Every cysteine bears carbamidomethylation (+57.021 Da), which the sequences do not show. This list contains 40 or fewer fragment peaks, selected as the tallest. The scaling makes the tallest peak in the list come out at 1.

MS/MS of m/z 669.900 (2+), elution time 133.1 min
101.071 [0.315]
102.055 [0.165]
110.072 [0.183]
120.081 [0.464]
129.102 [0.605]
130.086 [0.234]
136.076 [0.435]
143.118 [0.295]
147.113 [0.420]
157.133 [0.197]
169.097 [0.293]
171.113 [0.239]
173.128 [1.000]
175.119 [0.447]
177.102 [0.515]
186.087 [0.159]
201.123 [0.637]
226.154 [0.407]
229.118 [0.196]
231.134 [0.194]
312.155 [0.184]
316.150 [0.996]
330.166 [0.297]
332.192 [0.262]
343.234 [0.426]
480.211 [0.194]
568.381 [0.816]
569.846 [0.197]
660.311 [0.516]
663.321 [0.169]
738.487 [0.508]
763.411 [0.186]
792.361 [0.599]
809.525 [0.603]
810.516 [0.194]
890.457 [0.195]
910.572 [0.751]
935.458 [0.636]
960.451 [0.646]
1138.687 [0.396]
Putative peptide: SIDLTAGIPKPVK
P(correct): 99%
PTMs: none; Elemental formula: C61H107N15O18; Theoretical neutral mass: 1337.7919 Da; Bond coverage: 8 of 12; Precursor neutral mass: 1337.785 Da; Termini: one end was not made by the enzyme; Order taken from the database: S1-I2, G7-I8, P9-K10, P11-V12
Identified fragments:
101.071 [0.315] = ?
102.055 [0.165] = ?
110.072 [0.183] = ?
120.081 [0.464] = ?
129.102 [0.605] = y1-H2O
130.086 [0.234] = y1-NH3
136.076 [0.435] = ?
143.118 [0.295] = internal-GI-CO
147.113 [0.420] = y1
157.133 [0.197] = ?
169.097 [0.293] = ?
171.113 [0.239] = internal-GI
173.128 [1.000] = a2
175.119 [0.447] = ?
177.102 [0.515] = ?
186.087 [0.159] = ?
201.123 [0.637] = b2
226.154 [0.407] = internal-PK
229.118 [0.196] = internal-ID
231.134 [0.194] = ?
312.155 [0.184] = internal-DLT-H2O
316.150 [0.996] = b3
330.166 [0.297] = internal-DLT
332.192 [0.262] = ?
343.234 [0.426] = y3
480.211 [0.194] = ?
568.381 [0.816] = y5
569.846 [0.197] = y11^2
660.311 [0.516] = ?
663.321 [0.169] = ?
738.487 [0.508] = y7
763.411 [0.186] = ?
792.361 [0.599] = ?
809.525 [0.603] = y8
810.516 [0.194] = ?
890.457 [0.195] = ?
910.572 [0.751] = y9
935.458 [0.636] = ?
960.451 [0.646] = ?
1138.687 [0.396] = y11

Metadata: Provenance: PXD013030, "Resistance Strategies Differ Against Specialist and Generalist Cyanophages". Sample details: organism: Synechococcus; treatment: cyanophage infection. Protease for the digest: trypsin. Acquisition: HCD on Q Exactive.